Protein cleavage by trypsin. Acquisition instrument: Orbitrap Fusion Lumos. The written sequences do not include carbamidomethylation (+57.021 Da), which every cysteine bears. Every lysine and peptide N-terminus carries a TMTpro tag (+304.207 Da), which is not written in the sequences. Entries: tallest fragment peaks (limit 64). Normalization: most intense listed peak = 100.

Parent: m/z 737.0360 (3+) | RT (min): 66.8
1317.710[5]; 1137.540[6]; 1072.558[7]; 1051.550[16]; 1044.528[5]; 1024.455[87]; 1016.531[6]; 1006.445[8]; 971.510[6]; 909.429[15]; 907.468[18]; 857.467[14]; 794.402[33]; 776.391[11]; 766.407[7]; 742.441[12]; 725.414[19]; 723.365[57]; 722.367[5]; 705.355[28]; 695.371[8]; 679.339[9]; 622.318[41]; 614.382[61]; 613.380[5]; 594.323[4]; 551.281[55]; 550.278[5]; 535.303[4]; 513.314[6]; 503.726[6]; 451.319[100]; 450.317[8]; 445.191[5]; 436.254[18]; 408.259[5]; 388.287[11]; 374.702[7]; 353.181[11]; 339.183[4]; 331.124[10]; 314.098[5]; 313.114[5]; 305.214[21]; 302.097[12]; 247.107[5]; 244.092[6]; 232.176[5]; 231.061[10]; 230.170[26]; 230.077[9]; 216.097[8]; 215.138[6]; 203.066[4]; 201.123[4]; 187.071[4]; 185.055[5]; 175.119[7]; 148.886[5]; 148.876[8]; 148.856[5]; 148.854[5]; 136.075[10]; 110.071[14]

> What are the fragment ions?
451.319 → y1 +K
614.382 → y2 +Y
742.441 → y3 +Q
857.467 → y4 +D
971.510 → y5 +N
1072.558 → y6 +T
436.254 → b1 +M
551.281 → b2 +D
622.318 → b3 +A
723.365 → b4 +T
794.402 → b5 +A
909.429 → b6 +N[Deamidated]
1024.455 → b7 +D
1137.540 → b8 +I
725.414 → y3-NH3
705.355 → b4-H2O
776.391 → b5-H2O
1006.445 → b7-H2O
408.259 → a1
594.323 → a3
695.371 → a4
766.407 → a5
187.071 → int DA
203.066 → int N[Deamidated]D-CO
215.138 → int IT
216.097 → int TN
230.077 → int ND
231.061 → int N[Deamidated]D
244.092 → int DQ
302.097 → int AN[Deamidated]D
313.114 → int TND-H2O
331.124 → int TND
445.191 → int N[Deamidated]DIT
136.075 → immonium Y
305.214 → intact tag

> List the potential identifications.
MDATAN[Deamidated]DITNDQYK, probability 99%